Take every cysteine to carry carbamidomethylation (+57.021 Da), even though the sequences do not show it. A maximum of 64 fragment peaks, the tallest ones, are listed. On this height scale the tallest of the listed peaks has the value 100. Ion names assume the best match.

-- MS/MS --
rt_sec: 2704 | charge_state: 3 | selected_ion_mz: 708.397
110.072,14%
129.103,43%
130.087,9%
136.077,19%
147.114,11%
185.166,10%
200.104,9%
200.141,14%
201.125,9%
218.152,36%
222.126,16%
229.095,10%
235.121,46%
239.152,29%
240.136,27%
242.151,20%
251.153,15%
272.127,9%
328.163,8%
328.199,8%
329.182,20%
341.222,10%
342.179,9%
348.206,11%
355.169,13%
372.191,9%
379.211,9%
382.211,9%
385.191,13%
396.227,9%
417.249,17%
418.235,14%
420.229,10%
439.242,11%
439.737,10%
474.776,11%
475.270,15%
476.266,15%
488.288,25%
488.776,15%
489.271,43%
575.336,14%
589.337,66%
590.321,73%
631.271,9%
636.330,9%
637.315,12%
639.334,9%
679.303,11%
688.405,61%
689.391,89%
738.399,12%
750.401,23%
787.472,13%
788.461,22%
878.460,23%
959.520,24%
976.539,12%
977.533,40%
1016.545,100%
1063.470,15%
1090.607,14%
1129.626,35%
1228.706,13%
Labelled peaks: y11 at 1016.545, y6 at 589.337, y7 at 688.405, internal-PH at 235.121, y1-H2O at 129.103, b8-NH3²⁺ at 489.271, b8-NH3 at 977.533, y2 at 218.152, y12 at 1129.626, b2-H2O at 239.152, b2-NH3 at 240.136, y5 at 488.288, y10 at 959.520, b6-NH3 at 750.401, b7-NH3 at 878.460, internal-LQ at 242.151, y3-NH3 at 329.182, imm(Y) at 136.077, y4 at 417.249, b8-H2O²⁺ at 488.776, internal-PHLQ at 476.266, internal-HL at 251.153, y2-H2O at 200.141, b9-NH3 at 1090.607, imm(H) at 110.072, internal-PHLQV at 575.336, y8 at 787.472, y13 at 1228.706, b5-NH3 at 637.315, b8-H2O at 976.539, internal-PHL at 348.206, y1 at 147.114, b7-H2O²⁺ at 439.242, b3 at 420.229, internal-LQV at 341.222, b7-NH3²⁺ at 439.737, internal-GN[+0.9840]V at 272.127, b5-H2O at 636.330, y2-NH3 at 201.125, internal-AQ at 200.104, internal-AAQA at 342.179, internal-HLQ at 379.211, internal-TAAQ at 372.191, y1-NH3 at 130.087, y3-H2O at 328.199
Ranked matches:
1. QKYPHLQVIGGN[+0.9840]VVTAAQAK, good, 90%
2. QKYPHLQVIGGNVVTAAQ[+0.9840]AK, speculative, 5%
The fragments leave the site open.
Modified residues: deamidation on N12 | Elemental formula: C95H155N27O28 | Backbone bonds with an ion: 12 of 19 | Protein: Inosine-5'-monophosphate dehydrogenase 1 (IMPDH1, P20839) | Position in protein: 292-311 | Taxon: Homo sapiens | Neutral mass: 2122.169 Da

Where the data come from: Organism: Homo sapiens. The proteins underwent trypsin digestion. Fragmentation mode: HCD.